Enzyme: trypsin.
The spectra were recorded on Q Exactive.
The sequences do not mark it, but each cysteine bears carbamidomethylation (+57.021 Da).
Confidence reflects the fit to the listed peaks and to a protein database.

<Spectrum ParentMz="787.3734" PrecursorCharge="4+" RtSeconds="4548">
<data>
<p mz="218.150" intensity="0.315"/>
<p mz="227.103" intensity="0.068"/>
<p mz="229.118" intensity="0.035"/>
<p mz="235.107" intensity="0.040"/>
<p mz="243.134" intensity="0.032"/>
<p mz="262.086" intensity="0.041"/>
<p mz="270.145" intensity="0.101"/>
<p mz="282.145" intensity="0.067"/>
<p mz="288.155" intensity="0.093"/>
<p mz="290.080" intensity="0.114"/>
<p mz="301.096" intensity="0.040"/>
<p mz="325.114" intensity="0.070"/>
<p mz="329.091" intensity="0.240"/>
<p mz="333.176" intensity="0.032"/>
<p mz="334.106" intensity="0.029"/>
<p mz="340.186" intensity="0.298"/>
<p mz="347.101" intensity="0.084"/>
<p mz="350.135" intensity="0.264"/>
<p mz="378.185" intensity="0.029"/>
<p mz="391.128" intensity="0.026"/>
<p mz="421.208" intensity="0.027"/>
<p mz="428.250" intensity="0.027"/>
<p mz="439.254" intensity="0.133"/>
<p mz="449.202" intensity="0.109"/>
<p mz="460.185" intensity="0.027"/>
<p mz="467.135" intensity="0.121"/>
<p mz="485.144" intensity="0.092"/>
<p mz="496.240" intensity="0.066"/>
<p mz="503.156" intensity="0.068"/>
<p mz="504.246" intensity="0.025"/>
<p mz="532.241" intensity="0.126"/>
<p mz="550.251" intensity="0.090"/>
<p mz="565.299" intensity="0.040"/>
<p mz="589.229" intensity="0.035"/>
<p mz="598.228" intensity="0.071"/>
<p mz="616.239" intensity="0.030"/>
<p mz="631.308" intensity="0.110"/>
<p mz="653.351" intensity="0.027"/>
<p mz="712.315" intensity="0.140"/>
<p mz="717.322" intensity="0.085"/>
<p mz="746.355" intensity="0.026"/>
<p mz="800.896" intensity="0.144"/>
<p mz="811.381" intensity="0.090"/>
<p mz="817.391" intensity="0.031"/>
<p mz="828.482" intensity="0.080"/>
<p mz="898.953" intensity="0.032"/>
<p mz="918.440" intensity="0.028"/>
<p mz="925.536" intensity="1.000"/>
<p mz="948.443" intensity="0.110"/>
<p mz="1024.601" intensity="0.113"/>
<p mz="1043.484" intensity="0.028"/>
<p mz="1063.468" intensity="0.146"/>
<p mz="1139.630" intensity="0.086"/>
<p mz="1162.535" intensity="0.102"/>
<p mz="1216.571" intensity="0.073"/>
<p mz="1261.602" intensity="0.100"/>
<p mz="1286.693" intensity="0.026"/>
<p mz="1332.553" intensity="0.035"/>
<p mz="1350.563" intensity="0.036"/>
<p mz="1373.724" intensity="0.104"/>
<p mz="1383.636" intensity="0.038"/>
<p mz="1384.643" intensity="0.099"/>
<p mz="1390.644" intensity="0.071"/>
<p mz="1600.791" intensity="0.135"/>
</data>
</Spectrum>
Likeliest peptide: EGCSSLKPTTCEPVPLEVVDHVSEYDAK
P(correct): 99%
Calculated monoisotopic mass: 3145.4584 Da; Share of listed intensity explained: 53%; Bond coverage: 14 of 27; Stretches of unproven order: E1-C3, S4-T10, C11-E12, P13-V14, P15-L16, S23-E24, A27-K28
Peaks accounted for:
218.150 → y2
270.145 → internal SSL-H2O
288.155 → internal SSL
329.091 → b3-H2O
333.176 → y3
340.186 → internal PLE
347.101 → b3
350.135 → internal YDA
391.128 → internal TCE
421.208 → y11³⁺
428.250 → internal KPTT
439.254 → internal VPLE
460.185 → internal PTTC
496.240 → y4
503.156 → b5-H2O
532.241 → y9²⁺
589.229 → internal PTTCE
616.239 → b6-H2O
631.308 → y11²⁺
653.351 → internal PLEVVD
712.315 → y6
800.896 → y14²⁺
811.381 → y7
898.953 → y16²⁺
948.443 → y8
1043.484 → y18²⁺
1063.468 → y9
1162.535 → y10
1261.602 → y11
1332.553 → b12-H2O
1350.563 → b12
1390.644 → y12
1600.791 → y14